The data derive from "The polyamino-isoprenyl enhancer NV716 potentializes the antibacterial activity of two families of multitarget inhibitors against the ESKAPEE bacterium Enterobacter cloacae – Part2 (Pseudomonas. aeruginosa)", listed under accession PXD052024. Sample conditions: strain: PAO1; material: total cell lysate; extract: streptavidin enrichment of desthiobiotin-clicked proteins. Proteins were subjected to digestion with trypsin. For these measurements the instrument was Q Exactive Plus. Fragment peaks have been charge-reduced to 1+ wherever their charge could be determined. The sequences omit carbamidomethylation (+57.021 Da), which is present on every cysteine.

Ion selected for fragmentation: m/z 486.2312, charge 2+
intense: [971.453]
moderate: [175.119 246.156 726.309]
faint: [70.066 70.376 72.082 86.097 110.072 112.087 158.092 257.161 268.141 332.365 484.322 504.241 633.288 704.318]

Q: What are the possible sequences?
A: [-17.0265]-QRAEEEAR (99%)

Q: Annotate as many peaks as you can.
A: 175.119 [y1 +R]; 246.156 [y2 +A]; 504.241 [y4 +EE]; 633.288 [y5 +E]; 704.318 [y6 +A]; 268.141 [b2 +[-17.0265]-QR]; 726.309 [b6]; 158.092 [y1-NH3]; 971.453 [precursor]; 112.087 [imm(R-NH3)]

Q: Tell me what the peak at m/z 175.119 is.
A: The peak at m/z 175.119 belongs to y1, i.e. the last residue (R), charge 1+.

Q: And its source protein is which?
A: Translation initiation factor IF-2 (infB, Q9HV55), residues 129 to 136; the same sequence is also encoded elsewhere (other genes: 1).

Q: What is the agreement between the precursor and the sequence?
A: Calc. m/z 486.2307, error +1.1 ppm.